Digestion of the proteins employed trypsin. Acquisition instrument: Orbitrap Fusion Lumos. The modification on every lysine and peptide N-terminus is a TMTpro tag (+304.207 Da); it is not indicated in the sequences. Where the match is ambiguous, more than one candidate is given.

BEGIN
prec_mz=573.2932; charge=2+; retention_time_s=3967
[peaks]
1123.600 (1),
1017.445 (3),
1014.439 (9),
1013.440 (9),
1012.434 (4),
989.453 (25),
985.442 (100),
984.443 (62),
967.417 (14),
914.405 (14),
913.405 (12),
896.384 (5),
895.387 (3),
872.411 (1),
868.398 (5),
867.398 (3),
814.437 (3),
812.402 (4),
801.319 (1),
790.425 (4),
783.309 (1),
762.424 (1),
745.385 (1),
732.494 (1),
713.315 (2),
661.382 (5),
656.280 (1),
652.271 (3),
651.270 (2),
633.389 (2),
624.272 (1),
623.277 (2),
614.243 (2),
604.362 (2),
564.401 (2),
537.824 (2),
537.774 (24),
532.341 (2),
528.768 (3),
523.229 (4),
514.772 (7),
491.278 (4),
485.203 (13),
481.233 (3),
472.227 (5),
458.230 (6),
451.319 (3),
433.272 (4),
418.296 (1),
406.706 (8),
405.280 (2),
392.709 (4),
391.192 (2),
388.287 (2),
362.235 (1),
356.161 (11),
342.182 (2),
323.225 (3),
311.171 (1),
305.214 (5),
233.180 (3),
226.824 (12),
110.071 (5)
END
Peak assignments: 485.20 = y4, 305.21 = tag ion, 661.38 = b3, 433.27 = b1, 812.40 = b4, 532.34 = b2, 405.28 = a1, 614.24 = y5, 713.32 = y6, 633.39 = a3
Peptide call: QVEEMLA and a sodium ion in place of a proton (+21.982 Da), position not fixed by the fragments - 40%; alternatively anything else - 60%